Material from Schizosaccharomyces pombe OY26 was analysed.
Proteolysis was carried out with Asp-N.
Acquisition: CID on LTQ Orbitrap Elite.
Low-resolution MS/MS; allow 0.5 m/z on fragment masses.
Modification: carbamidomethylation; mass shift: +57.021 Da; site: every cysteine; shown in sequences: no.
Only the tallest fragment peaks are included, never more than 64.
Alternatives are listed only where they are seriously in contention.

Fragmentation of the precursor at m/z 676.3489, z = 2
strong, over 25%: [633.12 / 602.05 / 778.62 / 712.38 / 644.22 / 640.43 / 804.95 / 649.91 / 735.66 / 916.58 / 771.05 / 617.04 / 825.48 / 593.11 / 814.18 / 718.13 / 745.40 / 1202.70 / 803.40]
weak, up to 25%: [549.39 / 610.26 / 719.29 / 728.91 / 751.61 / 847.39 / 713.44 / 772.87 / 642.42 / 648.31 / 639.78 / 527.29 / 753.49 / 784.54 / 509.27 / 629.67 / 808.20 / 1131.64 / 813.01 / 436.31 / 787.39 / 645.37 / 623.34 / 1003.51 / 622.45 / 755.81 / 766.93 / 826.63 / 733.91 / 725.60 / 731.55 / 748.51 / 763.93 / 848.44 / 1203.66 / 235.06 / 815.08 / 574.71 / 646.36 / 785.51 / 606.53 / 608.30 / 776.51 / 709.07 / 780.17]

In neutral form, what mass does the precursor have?
In daltons, 1350.683, from (m/z − 1.00728) × 2.

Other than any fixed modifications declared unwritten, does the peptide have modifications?
No modification to report.

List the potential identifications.
- DPNSLLYISKAM: almost certain, 99%

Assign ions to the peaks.
602.05 [b_11^2+] | 712.38 [y_6] | 640.43 [b_6] | 916.58 [b_8] | 825.48 [y_7] | 1202.70 [b_11] | 803.40 [b_7] | 549.39 [y_5] | 713.44 [y_6 isotope] | 527.29 [b_5] | 509.27 [b_5-H2O] | 1131.64 [b_10] | 436.31 [y_4] | 623.34 [b_6-NH3] | 1003.51 [b_9] | 622.45 [b_6-H2O] | 826.63 [y_7 isotope] | 1203.66 [b_11 isotope]

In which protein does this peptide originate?
Serine O-succinyltransferase (cys2, Q10341), residues 342 to 353.

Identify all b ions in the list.
b5, b6, b7, b8, b9, b10 and b11.

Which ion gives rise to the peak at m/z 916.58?
Identity of m/z 916.58: b_8 - the first 8 residues (DPNSLLYI), charge 1+.

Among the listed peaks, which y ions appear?
y4, y5, y6 and y7.